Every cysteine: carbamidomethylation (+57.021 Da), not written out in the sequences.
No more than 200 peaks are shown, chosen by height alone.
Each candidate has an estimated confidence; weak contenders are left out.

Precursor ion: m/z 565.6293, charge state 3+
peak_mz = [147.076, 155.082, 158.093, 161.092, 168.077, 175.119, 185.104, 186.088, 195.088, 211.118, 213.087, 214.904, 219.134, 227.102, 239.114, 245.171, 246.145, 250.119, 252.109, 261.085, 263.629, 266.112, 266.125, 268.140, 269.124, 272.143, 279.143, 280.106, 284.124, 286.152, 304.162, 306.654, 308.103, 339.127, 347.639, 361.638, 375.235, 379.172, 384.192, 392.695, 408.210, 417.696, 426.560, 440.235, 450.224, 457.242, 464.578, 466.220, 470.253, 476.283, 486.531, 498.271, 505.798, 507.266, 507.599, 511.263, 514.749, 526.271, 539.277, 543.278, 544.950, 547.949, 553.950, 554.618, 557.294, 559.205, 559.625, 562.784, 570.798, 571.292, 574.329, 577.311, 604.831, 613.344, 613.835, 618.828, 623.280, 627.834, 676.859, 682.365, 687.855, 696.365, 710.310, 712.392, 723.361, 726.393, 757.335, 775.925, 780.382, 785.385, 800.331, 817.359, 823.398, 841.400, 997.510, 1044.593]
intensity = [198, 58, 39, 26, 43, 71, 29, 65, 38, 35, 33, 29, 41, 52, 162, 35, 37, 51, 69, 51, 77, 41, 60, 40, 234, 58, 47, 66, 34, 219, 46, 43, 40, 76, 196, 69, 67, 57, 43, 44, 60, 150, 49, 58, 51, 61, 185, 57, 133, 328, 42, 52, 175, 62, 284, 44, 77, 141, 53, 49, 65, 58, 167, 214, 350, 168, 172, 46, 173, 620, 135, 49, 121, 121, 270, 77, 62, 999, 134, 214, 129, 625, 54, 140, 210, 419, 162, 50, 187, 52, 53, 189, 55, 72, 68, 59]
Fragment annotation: y1 +R = 175.119; y2 +E = 304.162; y5 +QIH = 682.365; b5(2+) = 286.152; b9(2+) = 507.266; b11(2+) +QI = 627.834; b12(2+) +H = 696.365; y1-NH3 = 158.093; b11-H2O(2+) = 618.828; b12-NH3(2+) = 687.855; parent-H2O(3+) = 559.625
What it could be:
1) KAFSHQSNLQIHER (prob. 80%)

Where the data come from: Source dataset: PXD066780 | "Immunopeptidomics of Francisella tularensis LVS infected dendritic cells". MHC-II (I-Ab) complexes were immunoprecipitated with Y-3P antibody, acid-eluted and cleaned by SCX and C18 solid-phase extraction. Bacterial pellets were lysed in SDC and digested with Lys-C/trypsin. Nano-LC C18 reversed phase with positive-mode HCD DDA on a Q Exactive. There was no protease digestion in this experiment. Data acquired on Q Exactive.